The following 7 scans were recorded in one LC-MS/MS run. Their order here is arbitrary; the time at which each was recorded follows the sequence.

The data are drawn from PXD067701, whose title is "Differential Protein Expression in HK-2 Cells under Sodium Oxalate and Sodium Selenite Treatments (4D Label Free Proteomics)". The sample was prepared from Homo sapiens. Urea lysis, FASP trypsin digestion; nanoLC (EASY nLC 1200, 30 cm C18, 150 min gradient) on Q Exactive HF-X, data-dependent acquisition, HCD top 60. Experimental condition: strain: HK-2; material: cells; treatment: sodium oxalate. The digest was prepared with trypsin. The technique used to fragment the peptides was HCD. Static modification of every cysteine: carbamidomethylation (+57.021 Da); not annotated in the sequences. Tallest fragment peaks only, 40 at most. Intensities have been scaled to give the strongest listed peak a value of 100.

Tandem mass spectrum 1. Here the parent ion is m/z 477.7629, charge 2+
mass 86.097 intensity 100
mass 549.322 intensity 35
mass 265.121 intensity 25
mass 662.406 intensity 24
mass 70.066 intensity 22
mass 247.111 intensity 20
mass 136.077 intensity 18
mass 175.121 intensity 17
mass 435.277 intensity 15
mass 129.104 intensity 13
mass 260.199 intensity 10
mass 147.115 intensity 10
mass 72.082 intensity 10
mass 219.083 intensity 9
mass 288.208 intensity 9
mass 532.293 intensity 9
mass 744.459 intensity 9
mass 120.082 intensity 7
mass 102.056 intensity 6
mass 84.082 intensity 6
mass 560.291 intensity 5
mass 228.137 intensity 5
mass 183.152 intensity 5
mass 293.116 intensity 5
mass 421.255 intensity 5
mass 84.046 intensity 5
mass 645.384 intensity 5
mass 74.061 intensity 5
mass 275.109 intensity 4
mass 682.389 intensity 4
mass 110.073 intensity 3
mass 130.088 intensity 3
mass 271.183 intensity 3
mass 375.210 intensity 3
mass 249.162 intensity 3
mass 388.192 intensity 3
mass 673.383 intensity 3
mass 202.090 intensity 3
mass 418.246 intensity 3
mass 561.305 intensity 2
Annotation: 175.121 -> y(1) +R, 288.208 -> y(2) +I, 435.277 -> y(3) +F, 549.322 -> y(4) +N, 662.406 -> y(5) +L, 293.116 -> b(2) +EY, 271.183 -> y(2)-NH3, 418.246 -> y(3)-NH3, 532.293 -> y(4)-NH3, 645.384 -> y(5)-NH3, 275.109 -> b(2)-H2O, 388.192 -> b(3)-H2O, 102.056 -> a(1), 265.121 -> a(2), 228.137 -> int LN, 375.210 -> int LNF, 84.046 -> immonium E-H2O, 86.097 -> immonium L/I, 120.082 -> immonium F, 136.077 -> immonium Y
Peptide call: EYLNFIR (prob. 0.99)
RT: 51.4 min

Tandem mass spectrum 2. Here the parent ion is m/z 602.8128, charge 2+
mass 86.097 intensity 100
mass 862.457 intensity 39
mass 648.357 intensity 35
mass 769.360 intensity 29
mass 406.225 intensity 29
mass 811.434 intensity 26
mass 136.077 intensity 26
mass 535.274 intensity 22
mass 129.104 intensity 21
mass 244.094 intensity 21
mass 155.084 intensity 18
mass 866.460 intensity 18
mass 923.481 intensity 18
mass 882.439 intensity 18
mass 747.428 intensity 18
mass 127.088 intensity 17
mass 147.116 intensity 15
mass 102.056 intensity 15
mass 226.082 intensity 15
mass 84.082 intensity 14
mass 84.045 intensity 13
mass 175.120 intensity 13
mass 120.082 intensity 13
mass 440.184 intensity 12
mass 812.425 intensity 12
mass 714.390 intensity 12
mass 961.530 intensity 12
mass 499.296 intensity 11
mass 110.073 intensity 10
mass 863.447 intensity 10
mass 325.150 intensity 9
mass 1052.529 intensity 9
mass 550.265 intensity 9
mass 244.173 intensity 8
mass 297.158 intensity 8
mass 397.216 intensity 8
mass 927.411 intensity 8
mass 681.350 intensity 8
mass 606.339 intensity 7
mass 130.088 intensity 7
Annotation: 175.120 -> y(1) +R, 535.274 -> y(4) +TQM, 648.357 -> y(5) +L, 747.428 -> y(6) +V, 862.457 -> y(7) +D, 961.530 -> y(8) +V, 244.094 -> b(2) +EN, 226.082 -> b(2)-H2O, 325.150 -> b(3)-H2O, 440.184 -> b(4)-H2O, 882.439 -> b(8)-NH3, 102.056 -> a(1), 84.045 -> immonium E-H2O, 86.097 -> immonium L/I
Peptide call: ENVDVLTQMR (prob. 0.99)
RT: 35.8 min

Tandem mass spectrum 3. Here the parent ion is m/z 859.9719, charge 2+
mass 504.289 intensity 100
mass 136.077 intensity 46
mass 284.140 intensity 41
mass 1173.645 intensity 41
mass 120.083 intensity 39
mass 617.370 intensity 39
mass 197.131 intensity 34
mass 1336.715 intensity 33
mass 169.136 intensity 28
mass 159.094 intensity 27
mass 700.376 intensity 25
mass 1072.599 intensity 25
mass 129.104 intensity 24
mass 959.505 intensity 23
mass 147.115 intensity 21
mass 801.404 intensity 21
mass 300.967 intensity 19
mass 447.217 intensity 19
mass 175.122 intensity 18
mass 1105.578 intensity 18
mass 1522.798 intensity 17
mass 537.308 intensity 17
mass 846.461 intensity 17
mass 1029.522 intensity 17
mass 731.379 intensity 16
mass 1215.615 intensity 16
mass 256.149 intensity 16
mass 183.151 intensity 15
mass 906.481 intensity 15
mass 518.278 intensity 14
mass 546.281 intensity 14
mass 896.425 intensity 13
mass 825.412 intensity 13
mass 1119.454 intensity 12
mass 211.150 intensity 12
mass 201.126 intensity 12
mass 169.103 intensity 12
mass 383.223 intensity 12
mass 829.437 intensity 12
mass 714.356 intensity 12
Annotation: 147.115 -> y(1) +K, 504.289 -> y(4) +PPY, 617.370 -> y(5) +L, 959.505 -> y(8) +NLD, 1072.599 -> y(9) +I, 1173.645 -> y(10) +T, 1336.715 -> y(11) +Y, 1522.798 -> y(12) +W, 197.131 -> b(2) +VP, 546.281 -> b(4) +WY, 129.104 -> y(1)-H2O, 169.136 -> a(2), 518.278 -> a(4), 284.140 -> int PW, 136.077 -> immonium Y, 159.094 -> immonium W
Peptide call: VPWYTINLDLPPYK (prob. 0.99)
RT: 129.6 min

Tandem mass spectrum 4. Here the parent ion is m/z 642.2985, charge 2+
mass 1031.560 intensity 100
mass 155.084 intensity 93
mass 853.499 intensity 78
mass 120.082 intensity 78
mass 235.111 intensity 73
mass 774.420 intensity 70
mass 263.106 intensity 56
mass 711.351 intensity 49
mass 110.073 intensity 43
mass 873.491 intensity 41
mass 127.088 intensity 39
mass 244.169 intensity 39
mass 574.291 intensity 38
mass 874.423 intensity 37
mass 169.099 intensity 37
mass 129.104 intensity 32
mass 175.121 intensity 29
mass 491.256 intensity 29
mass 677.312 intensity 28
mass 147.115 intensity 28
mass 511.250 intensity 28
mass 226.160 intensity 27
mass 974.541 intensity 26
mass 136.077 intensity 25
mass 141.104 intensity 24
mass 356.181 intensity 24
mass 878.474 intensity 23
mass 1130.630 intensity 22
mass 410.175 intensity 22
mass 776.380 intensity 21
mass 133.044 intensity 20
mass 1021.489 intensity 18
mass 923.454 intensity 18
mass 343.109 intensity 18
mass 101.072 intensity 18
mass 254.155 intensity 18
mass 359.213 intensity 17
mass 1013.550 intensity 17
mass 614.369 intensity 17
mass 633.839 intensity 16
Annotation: 147.115 -> y(1) +K, 244.169 -> y(2) +P, 574.291 -> y(5) +SEN, 711.351 -> y(6) +H, 356.181 -> y(6)(2+), 874.423 -> y(7) +Y, 1021.489 -> y(8) +F, 511.250 -> y(8)(2+), 263.106 -> b(2) +DF, 410.175 -> b(3) +F, 129.104 -> y(1)-H2O, 226.160 -> y(2)-H2O, 235.111 -> a(2), 110.073 -> immonium H, 120.082 -> immonium F, 136.077 -> immonium Y
Peptide call: DFFYHSENPK (prob. 0.99)
RT: 22.6 min

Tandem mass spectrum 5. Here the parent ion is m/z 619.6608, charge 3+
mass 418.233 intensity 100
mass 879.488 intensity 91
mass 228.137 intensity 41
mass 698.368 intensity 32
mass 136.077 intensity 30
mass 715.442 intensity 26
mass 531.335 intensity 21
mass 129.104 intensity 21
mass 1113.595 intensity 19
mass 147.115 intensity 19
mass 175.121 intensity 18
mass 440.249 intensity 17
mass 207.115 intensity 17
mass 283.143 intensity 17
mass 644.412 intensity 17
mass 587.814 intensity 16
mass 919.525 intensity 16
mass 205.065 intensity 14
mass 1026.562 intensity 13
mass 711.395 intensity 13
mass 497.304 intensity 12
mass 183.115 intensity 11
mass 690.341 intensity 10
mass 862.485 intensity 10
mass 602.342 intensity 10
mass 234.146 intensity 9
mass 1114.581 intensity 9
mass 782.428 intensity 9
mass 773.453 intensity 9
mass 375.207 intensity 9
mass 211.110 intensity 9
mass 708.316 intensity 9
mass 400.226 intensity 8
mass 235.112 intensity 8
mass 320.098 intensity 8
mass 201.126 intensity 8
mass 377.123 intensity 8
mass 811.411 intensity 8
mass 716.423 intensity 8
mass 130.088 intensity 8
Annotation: 175.121 -> y(1) +R, 711.395 -> y(6), 879.488 -> y(8) +PA, 440.249 -> y(8)(2+), 1026.562 -> y(9) +F, 1113.595 -> y(10) +S, 698.368 -> y(13)(2+) +PGQ, 228.137 -> b(2) +LN, 375.207 -> b(3) +F, 211.110 -> b(2)-NH3, 283.143 -> int PGQ
Peptide call: LNFSPGQSFPASQAHLR (prob. 0.99)
RT: 44.3 min

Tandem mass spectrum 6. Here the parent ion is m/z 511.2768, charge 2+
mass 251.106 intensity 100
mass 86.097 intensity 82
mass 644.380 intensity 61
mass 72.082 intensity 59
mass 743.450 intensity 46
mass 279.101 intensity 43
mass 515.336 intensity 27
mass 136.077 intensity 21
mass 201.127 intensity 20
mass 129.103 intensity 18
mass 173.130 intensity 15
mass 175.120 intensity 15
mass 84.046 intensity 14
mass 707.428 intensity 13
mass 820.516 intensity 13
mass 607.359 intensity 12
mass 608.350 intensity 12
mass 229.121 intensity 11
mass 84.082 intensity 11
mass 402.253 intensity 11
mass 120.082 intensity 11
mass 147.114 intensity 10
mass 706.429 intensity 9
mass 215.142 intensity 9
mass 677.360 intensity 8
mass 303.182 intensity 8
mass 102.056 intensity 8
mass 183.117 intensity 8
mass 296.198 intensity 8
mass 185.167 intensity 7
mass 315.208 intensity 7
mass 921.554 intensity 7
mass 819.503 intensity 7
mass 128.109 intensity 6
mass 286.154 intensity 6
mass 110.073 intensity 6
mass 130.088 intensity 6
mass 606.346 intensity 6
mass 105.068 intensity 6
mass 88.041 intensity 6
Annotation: 175.120 -> y(1) +R, 303.182 -> y(2) +Q, 402.253 -> y(3) +V, 515.336 -> y(4) +L, 644.380 -> y(5) +E, 743.450 -> y(6) +V, 279.101 -> b(2) +DY, 286.154 -> y(2)-NH3, 88.041 -> a(1), 251.106 -> a(2), 201.127 -> int VE-CO, 229.121 -> int VE, 72.082 -> immonium V, 84.046 -> immonium E-H2O, 86.097 -> immonium L/I, 102.056 -> immonium E, 136.077 -> immonium Y
Peptide call: DYVELVQR (prob. 0.99)
RT: 30.7 min

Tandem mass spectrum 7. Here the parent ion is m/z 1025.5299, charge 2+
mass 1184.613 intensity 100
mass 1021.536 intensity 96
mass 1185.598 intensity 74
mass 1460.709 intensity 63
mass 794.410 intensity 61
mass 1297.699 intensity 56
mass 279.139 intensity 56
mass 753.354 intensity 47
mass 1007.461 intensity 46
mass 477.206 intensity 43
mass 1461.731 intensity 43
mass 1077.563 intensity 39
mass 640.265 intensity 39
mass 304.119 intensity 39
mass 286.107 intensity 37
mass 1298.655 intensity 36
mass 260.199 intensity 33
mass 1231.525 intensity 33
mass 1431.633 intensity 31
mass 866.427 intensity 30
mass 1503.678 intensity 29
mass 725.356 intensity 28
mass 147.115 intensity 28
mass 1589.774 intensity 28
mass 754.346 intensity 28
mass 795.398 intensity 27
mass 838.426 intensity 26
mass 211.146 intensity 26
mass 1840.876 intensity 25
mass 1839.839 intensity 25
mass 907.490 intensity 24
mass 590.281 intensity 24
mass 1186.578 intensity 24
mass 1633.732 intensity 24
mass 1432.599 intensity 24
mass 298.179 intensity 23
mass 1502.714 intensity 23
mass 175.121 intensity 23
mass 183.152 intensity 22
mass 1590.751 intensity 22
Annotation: 147.115 -> y(1) +K, 260.199 -> y(2) +L, 794.410 -> y(7), 907.490 -> y(8) +L, 1021.536 -> y(9) +N, 1184.613 -> y(10) +Y, 1297.699 -> y(11) +L, 1589.774 -> y(13) +EY, 795.398 -> y(13)(2+), 211.146 -> b(2) +LP, 298.179 -> b(3) +S, 590.281 -> b(5) +YE, 753.354 -> b(6) +Y, 866.427 -> b(7) +L, 183.152 -> a(2), 725.356 -> a(6), 640.265 -> int PSYEY
Peptide call: LPSYEYLYNLGDQYALK (prob. 0.99)
RT: 109.7 min